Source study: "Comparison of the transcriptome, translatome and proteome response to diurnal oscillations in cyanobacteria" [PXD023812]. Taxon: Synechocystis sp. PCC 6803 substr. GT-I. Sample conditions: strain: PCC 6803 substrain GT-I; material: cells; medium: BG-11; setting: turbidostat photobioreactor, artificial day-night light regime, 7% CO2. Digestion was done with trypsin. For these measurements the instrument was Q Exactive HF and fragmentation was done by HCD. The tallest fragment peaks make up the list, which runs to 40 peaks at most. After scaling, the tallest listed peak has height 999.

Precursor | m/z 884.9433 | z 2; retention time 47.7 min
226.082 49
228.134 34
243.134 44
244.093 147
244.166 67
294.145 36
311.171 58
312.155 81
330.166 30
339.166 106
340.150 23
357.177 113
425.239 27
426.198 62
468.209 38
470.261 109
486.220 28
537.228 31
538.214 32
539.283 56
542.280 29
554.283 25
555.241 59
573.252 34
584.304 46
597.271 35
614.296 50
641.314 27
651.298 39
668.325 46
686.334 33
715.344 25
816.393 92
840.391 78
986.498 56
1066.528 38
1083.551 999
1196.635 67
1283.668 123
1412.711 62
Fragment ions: 244.166 = y2 +PK | 470.261 = y4 +PE | 584.304 = y5 +N | 715.344 = y6 +M | 816.393 = y7 +T | 986.498 = y9 +GI | 1083.551 = y10 +P | 542.280 = y10^2 | 1196.635 = y11 +L | 1283.668 = y12 +S | 1412.711 = y13 +E | 244.093 = b2 +EN | 357.177 = b3 +L | 486.220 = b4 +E | 573.252 = b5 +S | 686.334 = b6 +L | 1066.528 = y10-17 | 226.082 = b2-18 | 339.166 = b3-18 | 340.150 = b3-17 | 468.209 = b4-18 | 555.241 = b5-18 | 668.325 = b6-18 | 228.134 = int. NL | 243.134 = int. LE | 312.155 = int. LES-18 | 330.166 = int. LES | 614.296 = int. PGITMN
Matches:
1) ENLESLPGITMNPEPK | very strong
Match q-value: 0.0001 | Protein match: Perosamine synthetase (rfbE, P72893) | Protein positions: 264-279 | Species: Synechocystis sp. | Neutral mass: 1767.872 Da